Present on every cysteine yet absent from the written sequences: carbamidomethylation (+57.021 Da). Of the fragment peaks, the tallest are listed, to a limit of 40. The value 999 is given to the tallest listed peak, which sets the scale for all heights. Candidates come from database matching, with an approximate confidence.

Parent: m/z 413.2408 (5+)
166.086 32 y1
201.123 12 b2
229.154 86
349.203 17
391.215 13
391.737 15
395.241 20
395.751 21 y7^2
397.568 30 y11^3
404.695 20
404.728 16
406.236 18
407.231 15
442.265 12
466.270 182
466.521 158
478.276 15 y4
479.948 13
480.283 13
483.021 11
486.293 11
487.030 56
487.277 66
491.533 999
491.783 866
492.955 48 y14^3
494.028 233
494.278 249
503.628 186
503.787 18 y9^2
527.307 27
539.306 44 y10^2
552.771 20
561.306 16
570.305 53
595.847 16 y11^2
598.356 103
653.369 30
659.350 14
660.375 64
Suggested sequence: VTRTQGTKIASEALKGRVF
Match confidence: probable, 90%
Formula: C90H156N28O27 | Calculated monoisotopic mass: 2061.1695 Da | Precursor error: -0.9 ppm | Explained intensity: 6% | Cleavages seen: 8 of 18 | Protein match: Small ribosomal subunit protein eS1 (CHLREDRAFT_168484, A8HS48) | Organism: Chlamydomonas reinhardtii | Precursor neutral mass: 2061.168 Da

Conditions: Organism of origin: Chlamydomonas reinhardtii. Co-fractionation and crosslinking mass spectrometry to discover conserved protein complexes in Chlamydomonas reinhardtii. A native cell extract was separated by size exclusion chromatography. Each fraction was crosslinked with DSSO and digested with trypsin or chymotrypsin, and each digest was run twice. Recorded for this sample: run type: fraction series; strain: UTEX 90; material: whole-cell native extract; treatment: DSSO crosslinking (0.5 mM, 1 hour); extract: size exclusion chromatography fraction of native extract; fraction: SEC fraction 6. Protease for the digest: chymotrypsin. The measurements used Orbitrap Fusion Lumos as the mass spectrometer and CID for fragmentation.